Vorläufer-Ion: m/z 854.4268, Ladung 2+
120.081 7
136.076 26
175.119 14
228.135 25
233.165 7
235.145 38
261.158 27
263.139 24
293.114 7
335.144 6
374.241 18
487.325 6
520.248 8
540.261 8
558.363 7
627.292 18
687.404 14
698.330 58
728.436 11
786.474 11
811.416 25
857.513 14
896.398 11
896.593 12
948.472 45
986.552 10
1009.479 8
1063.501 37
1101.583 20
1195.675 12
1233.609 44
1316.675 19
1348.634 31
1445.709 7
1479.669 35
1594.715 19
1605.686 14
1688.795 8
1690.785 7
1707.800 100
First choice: VYESQDEAVEAILGGK
Chance of being right: 99%
Precursor mass error: +1.6 ppm
Explained intensity: 33%
Stretches of unproven order: V1-Y2, S4-Q5, G14-K16
Peak identities:
* 136.076 = imm Y
* 228.135 = internal LGG
* 235.145 = a2
* 261.158 = y3
* 263.139 = b2
* 374.241 = y4
* 487.325 = y5
* 558.363 = y6
* 687.404 = y7
* 786.474 = y8
* 857.513 = y9
* 986.552 = y10
* 1101.583 = y11
* 1316.675 = y13
* 1445.709 = y14

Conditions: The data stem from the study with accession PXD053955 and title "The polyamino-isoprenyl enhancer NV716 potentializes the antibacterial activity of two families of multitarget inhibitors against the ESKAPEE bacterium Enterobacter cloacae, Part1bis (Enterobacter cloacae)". In terms of species, the sample is from Enterobacter cloacae. Sample conditions: strain: ATCC 23355; material: cell lysate; extract: streptavidin enrichment of click-labelled proteins. The sample was digested using trypsin. The instrument was Q Exactive Plus. The software merged each recognised isotope cluster into one peak at charge 1.